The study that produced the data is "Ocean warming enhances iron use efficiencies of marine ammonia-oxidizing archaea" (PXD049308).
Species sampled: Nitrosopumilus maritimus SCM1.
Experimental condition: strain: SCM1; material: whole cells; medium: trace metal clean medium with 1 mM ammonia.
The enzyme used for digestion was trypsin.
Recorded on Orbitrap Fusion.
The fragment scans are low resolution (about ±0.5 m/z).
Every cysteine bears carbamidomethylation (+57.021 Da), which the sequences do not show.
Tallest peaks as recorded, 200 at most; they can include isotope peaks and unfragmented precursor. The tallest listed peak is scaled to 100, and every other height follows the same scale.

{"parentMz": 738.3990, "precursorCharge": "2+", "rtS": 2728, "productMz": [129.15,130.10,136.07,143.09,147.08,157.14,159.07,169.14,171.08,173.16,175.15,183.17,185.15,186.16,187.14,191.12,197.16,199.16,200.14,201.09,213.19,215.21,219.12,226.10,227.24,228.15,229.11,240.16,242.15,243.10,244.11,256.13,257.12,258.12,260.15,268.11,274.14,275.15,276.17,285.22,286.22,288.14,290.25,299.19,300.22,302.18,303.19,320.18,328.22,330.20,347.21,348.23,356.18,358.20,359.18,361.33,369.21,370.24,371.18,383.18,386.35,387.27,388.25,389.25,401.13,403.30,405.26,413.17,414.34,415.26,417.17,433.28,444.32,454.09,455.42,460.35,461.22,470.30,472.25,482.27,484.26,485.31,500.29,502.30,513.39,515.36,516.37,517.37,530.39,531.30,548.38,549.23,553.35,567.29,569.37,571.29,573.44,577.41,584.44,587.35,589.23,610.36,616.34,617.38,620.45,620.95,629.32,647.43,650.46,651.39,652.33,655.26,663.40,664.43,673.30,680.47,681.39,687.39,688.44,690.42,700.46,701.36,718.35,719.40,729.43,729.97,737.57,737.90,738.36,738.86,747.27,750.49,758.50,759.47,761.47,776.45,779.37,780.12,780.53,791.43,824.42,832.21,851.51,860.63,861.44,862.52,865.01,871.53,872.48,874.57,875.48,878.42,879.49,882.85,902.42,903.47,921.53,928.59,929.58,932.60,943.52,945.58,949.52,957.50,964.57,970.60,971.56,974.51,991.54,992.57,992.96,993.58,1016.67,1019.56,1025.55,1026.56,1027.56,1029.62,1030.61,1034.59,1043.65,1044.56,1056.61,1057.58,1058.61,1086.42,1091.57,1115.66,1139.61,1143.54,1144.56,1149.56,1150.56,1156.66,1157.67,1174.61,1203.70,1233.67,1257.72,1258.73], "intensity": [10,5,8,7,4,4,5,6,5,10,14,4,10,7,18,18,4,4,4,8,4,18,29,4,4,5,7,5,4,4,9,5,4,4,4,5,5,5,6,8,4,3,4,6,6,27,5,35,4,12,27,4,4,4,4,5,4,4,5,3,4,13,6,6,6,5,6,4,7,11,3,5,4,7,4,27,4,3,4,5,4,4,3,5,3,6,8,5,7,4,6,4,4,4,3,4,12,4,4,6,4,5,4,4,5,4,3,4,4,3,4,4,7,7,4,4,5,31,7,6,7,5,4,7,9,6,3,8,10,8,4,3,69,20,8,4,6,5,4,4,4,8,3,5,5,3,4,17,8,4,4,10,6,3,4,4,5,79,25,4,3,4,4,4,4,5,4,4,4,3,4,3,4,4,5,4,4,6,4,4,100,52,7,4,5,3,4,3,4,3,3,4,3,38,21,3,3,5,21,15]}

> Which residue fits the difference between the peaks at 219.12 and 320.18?
With a residue mass of 101.05, threonine (T) matches the gap of 101.06.

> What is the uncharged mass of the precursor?
1474.783 Da, the result of (m/z minus 1.00728) times 2.

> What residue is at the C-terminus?
Arginine, i.e. R.

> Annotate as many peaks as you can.
y1 +R: 175.15
y2 +D: 290.25
y3 +G: 347.21
y4 +I: 460.35
y5 +I: 573.44
y6 +N: 687.39
y7 +A: 758.50
y8 +L: 871.53
y9 +G: 928.59
y10 +D: 1043.65
y11 +L: 1156.66
y12 +T: 1257.72
b2 +FA: 219.12
b3 +T: 320.18
b4 +L: 433.28
b5 +D: 548.38
b7 +GL: 718.35
b9 +AN: 903.47
b10 +I: 1016.67
y3-NH3: 330.20
y10-H2O: 1025.55
b2-H2O: 201.09
b3-H2O: 302.18
b4-H2O: 415.26
b6-H2O: 587.35
a2: 191.12
a4: 405.26
a8: 761.47
precursor-H2O^2+: 729.43
y4 isotope: 461.22
y6 isotope: 688.44
y7 isotope: 759.47
y8 isotope: 872.48
y9 isotope: 929.58
y10 isotope: 1044.56
y11 isotope: 1157.67
y12 isotope: 1258.73

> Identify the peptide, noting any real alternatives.
FATLDGLANIIGDR (confidence 99%)

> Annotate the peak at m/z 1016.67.
mz=1016.67; ion=b10; description=the first 10 residues (FATLDGLANI), charge 1+

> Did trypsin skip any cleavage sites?
No site was missed.